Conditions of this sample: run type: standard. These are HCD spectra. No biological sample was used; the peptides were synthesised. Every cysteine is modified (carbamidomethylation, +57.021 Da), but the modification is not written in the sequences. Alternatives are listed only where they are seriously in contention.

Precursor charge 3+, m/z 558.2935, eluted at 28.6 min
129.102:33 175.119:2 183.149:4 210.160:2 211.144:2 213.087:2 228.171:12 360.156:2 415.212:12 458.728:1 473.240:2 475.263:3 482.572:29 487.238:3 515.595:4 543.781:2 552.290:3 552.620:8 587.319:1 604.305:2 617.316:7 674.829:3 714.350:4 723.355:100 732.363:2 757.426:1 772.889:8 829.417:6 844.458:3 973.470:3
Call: KVPDFLGSPGAEGKDR
Probability correct: 0.99
Formula: C73H117N21O24
Theoretical neutral mass: 1671.8580 Da
Mass error: +0.4 ppm
Share of listed intensity explained: 86%
Cleavages seen: 12 of 15
Measured neutral mass: 1671.859 Da
Stretches of unproven order: G10-A11, G13-D15
Assigned peaks:
- 723.355: y14^2
- 482.572: y14^3
- 228.171: b2
- 415.212: y8^2
- 772.889: y15^2
- 552.620: precursor-NH3^3
- 617.316: y12^2
- 829.417: y8
- 515.595: y15^3
- 714.350: y7-H2O
- 487.238: y10^2
- 973.470: y10
- 552.290: precursor-H2O^3
- 844.458: b8
- 674.829: y13^2
- 475.263: y4
- 360.156: internal PDF
- 543.781: y11^2
- 473.240: internal PDFL
- 732.363: y7
- 604.305: y5
- 175.119: y1
- 213.087: internal PD
- 211.144: b2-NH3
- 210.160: b2-H2O
- 458.728: y9^2
- 757.426: b7
- 587.319: b5